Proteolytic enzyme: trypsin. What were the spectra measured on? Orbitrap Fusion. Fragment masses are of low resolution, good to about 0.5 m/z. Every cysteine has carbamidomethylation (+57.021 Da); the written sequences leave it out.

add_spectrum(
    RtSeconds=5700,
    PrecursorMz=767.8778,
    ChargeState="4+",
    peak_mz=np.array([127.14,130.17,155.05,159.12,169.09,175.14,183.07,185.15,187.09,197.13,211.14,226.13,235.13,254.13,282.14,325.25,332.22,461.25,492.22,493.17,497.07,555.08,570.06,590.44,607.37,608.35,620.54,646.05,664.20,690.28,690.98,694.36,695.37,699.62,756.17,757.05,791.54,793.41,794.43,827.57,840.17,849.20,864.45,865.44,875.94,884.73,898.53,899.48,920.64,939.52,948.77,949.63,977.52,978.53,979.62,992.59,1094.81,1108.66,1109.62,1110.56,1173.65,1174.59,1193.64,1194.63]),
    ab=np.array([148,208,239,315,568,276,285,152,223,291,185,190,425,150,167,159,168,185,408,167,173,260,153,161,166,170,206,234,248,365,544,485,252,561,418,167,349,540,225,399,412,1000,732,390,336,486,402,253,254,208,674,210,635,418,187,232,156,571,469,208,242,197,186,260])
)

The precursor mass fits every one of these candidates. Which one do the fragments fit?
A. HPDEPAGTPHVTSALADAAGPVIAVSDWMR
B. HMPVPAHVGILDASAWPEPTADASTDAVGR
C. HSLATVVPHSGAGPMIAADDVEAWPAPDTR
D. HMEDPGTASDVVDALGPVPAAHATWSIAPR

Option A. Looking at matched b and y ions, we get 19 for A, 4 for B, 6 for C and 7 for D.

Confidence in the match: confident, 99%
Fragment annotation:
159.12: imm(W)
175.14: y1
235.13: b2
332.22: b3-H2O
461.25: b4-H2O
492.22: y3
493.17: y3 isotope
570.06: b11++
607.37: y4
620.54: b12++
694.36: y5
695.37: y5 isotope
699.62: b14++
756.17: b15++
791.54: b16++
793.41: y6
794.43: y6 isotope
840.17: b17-H2O++
849.20: b17++
864.45: y7
865.44: y7 isotope
884.73: b18++
939.52: b20-H2O++ or y28-H2O+++
948.77: b20++
977.52: y8
978.53: y8 isotope
1173.65: y10
1174.59: y10 isotope